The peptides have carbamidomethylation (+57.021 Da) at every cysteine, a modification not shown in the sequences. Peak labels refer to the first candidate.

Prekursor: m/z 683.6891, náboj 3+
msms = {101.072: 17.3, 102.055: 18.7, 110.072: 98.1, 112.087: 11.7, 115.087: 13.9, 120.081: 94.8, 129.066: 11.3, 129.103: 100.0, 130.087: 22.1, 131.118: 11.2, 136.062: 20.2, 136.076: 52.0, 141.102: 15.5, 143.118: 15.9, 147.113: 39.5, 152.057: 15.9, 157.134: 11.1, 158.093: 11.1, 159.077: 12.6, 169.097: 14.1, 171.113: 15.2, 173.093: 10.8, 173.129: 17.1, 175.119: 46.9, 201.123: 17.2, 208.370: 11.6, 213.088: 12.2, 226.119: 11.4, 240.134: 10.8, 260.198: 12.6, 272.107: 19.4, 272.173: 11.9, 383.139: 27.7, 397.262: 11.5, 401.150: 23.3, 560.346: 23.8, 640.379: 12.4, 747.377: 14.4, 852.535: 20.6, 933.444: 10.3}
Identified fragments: 147.11 y_1; 560.35 y_6; 933.44 b_7; 129.10 y_1-H2O; 130.09 y_1-NH3; 201.12 y_2-NH3; 136.08 imm. Y
First choice: KYYSIYDLGADTVGIATAK
ID confidence: 60%

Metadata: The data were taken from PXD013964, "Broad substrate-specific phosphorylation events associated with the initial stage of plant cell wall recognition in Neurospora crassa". organism=Neurospora crassa. Conditions of this sample: strain: FGSC 2489; genotype: wild type; medium: Vogel's salts, pre-grown on 2% sucrose; treatment: glucomannodextrins; dose: 2 mM; time: 2 minute; extract: IMAC phosphopeptide enrichment. Protease used: trypsin. Tandem mass spectra were obtained on Q Exactive.